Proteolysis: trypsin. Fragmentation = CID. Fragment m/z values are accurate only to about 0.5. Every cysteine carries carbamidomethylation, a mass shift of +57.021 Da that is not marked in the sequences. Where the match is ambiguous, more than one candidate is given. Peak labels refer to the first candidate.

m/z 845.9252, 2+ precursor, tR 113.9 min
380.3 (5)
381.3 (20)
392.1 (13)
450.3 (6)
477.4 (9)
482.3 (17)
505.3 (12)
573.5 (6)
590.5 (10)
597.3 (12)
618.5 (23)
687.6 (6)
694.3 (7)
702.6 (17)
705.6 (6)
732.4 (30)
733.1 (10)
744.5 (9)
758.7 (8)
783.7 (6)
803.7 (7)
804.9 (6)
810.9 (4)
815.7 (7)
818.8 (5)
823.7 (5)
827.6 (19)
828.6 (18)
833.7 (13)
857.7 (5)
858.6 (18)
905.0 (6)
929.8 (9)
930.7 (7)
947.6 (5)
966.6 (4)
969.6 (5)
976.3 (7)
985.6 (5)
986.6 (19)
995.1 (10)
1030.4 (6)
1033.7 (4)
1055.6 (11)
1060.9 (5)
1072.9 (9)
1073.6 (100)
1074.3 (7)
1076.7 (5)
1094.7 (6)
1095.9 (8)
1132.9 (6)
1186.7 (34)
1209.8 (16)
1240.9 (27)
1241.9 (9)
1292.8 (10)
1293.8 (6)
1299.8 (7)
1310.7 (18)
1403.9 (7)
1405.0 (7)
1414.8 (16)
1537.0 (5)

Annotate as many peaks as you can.
y3 +PEK(+8) = 381.3, y4 +T = 482.3, y5 +D = 597.3, y6 +F = 744.5, y7 +N = 858.6, y8 +Q = 986.6, y9 +S = 1073.6, y10 +L = 1186.7, y11 +L = 1299.8, y12 +D = 1414.8, b3 +YLD = 392.1, b4 +L = 505.3, b5 +L = 618.5, b6 +S = 705.6, b8 +QN = 947.6, b9 +F = 1094.7, b10 +D = 1209.8, b11 +T = 1310.7, y8-NH3 = 969.6, y9-H2O = 1055.6, b6-H2O = 687.6, b7-H2O = 815.7, b9-H2O = 1076.7, b11-H2O = 1292.8, a4 = 477.4, a5 = 590.5

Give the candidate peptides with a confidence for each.
YLDLLSQNFDTPEK(+8) (confidence 0.99)

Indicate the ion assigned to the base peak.
The annotation at m/z 1073.6 is y9, which stands for the last 9 residues (SQNFDTPEK), charge 1+.

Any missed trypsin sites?
No missed cleavages.